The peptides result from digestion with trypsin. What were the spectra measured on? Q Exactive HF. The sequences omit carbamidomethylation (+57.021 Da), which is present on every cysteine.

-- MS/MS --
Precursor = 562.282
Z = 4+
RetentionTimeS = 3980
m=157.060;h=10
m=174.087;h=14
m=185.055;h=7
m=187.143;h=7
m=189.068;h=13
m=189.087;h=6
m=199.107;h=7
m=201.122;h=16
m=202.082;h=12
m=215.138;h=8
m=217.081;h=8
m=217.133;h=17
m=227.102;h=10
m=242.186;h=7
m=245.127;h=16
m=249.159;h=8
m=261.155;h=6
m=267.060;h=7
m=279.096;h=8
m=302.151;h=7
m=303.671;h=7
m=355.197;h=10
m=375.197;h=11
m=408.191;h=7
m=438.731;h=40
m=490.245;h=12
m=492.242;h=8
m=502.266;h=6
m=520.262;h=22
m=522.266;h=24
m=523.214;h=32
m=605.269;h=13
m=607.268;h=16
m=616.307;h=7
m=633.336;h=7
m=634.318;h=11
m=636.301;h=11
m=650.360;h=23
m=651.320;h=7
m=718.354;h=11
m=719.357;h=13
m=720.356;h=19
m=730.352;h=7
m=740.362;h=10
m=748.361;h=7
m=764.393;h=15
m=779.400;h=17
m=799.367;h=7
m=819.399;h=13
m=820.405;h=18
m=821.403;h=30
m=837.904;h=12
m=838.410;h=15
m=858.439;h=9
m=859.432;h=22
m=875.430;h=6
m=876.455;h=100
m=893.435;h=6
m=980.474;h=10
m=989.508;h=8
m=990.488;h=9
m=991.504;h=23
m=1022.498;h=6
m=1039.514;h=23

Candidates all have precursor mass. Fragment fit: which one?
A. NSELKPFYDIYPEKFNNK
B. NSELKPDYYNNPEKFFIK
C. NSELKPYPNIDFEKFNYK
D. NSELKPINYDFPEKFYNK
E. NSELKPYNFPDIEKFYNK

A = NSELKPFYDIYPEKFNNK. The b and y ion matches total 13 for A, 2 for B, 4 for C, 4 for D and 4 for E.

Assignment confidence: 0.99
Annotation:
- a2, 174.087
- b2-NH3, 185.055
- internal-SE-CO, 189.087
- internal-PE-CO, 199.107
- b2, 202.082
- internal-SE, 217.081
- internal-PF-CO, 217.133
- internal-PE, 227.102
- internal-LK, 242.186
- internal-PF, 245.127
- y2, 261.155
- internal-YD, 279.096
- internal-PEK, 355.197
- y3, 375.197
- internal-PFY, 408.191
- y7 2+, 438.731
- b8 2+, 490.245
- internal-PEKF, 502.266
- y8 2+, 520.262
- y4, 522.266
- internal-PFYD, 523.214
- internal-PEKFN, 616.307
- y5-NH3, 633.336
- y10 2+, 634.318
- internal-PFYDI, 636.301
- y5, 650.360
- internal-PEKFNN, 730.352
- y6, 779.400
- internal-PFYDIY, 799.367
- y13 2+, 837.904
- y13 2+ isotope, 838.410
- y7-H2O, 858.439
- y7-NH3, 859.432
- y7, 876.455
- y14-NH3 2+, 893.435
- y8-NH3, 1022.498
- y8, 1039.514
Probably mixed in: MGLTLDMSPR (2+, m/z 560.78): b2 189.068, b3 302.151, y5 605.269, y6 718.354, y7 819.399, y9 989.508